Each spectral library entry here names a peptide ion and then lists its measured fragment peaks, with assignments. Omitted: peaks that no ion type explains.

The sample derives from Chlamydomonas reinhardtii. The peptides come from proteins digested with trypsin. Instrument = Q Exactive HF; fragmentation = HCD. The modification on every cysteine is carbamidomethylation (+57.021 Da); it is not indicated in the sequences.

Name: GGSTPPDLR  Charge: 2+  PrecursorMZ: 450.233
picco 115.051 int. 9.36 "b2"
picco 158.093 int. 11.43 "y1-NH3"
picco 175.119 int. 58.35 "y1"
picco 184.071 int. 17.21 "b3-H2O"
picco 285.118 int. 18.12 "b4-H2O"
picco 288.203 int. 100.00 "y2"
picco 299.171 int. 49.98 "y5(2+)"
picco 340.691 int. 7.92 "y6-H2O(2+)"
picco 500.283 int. 38.89 "y4"
picco 597.335 int. 80.42 "y5"
Confidence: 99%

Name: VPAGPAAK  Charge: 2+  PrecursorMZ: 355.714
picco 129.102 int. 34.33 "y1-H2O"
picco 130.086 int. 19.14 "y1-NH3"
picco 141.102 int. 27.34 "int. PA-CO"
picco 147.113 int. 22.85 "y1"
picco 155.082 int. 4.31 "int. GP"
picco 169.097 int. 17.63 "int. PA"
picco 169.134 int. 11.30 "a2"
picco 197.129 int. 8.74 "b2"
picco 200.139 int. 2.64 "y2-H2O"
picco 218.150 int. 10.50 "y2"
picco 226.119 int. 12.72 "int. PAG"
picco 240.133 int. 3.00 "int. PAA"
picco 297.155 int. 12.46 "int. AGPA"
picco 306.179 int. 100.00 "y7(2+)"
picco 323.172 int. 4.47 "int. PAGP"
picco 386.240 int. 10.42 "y4"
picco 394.208 int. 7.85 "int. PAGPA"
picco 443.262 int. 35.74 "y5"
picco 465.245 int. 11.39 "int. PAGPAA"
picco 514.299 int. 56.79 "y6"
picco 611.352 int. 23.68 "y7"
Confidence: 99%

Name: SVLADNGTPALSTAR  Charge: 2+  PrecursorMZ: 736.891
picco 157.134 int. 10.01 "int. LA-CO"
picco 159.113 int. 55.67 "a2"
picco 169.097 int. 5.70 "b2-H2O"
picco 175.119 int. 16.89 "y1"
picco 185.129 int. 9.80 "int. LA"
picco 187.108 int. 80.20 "b2"
picco 201.122 int. 5.43 "int. LS"
picco 213.159 int. 4.86 "int. VL"
picco 282.182 int. 5.17 "b3-H2O"
picco 300.154 int. 12.73 "int. LAD"
picco 300.192 int. 32.84 "b3"
picco 358.205 int. 6.49 "y7(2+)"
picco 371.226 int. 5.04 "b4"
picco 434.233 int. 15.50 "y4"
picco 547.319 int. 8.53 "y5"
picco 618.353 int. 5.26 "y6"
picco 715.409 int. 100.00 "y7"
picco 816.460 int. 9.59 "y8"
picco 873.474 int. 29.31 "y9"
picco 970.488 int. 6.45 "y10-NH3"
picco 987.519 int. 27.64 "y10"
picco 1084.530 int. 5.11 "y11-H2O"
picco 1085.515 int. 4.80 "y11-NH3"
picco 1102.552 int. 31.34 "y11"
picco 1156.554 int. 7.45 "y12-NH3"
picco 1173.574 int. 29.70 "y12"
picco 1286.679 int. 7.68 "y13"
Confidence: 99%

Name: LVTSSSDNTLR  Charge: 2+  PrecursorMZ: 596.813
picco 175.119 int. 34.42 "y1"
picco 185.165 int. 100.00 "a2"
picco 213.159 int. 35.57 "b2"
picco 288.202 int. 6.52 "y2"
picco 503.294 int. 20.54 "y4"
picco 618.321 int. 5.76 "y5"
picco 705.353 int. 13.28 "y6"
picco 792.385 int. 21.73 "y7"
picco 879.416 int. 23.86 "y8"
picco 963.442 int. 5.23 "y9-NH3"
picco 980.464 int. 77.25 "y9"
picco 1079.522 int. 4.79 "y10"
Confidence: 99%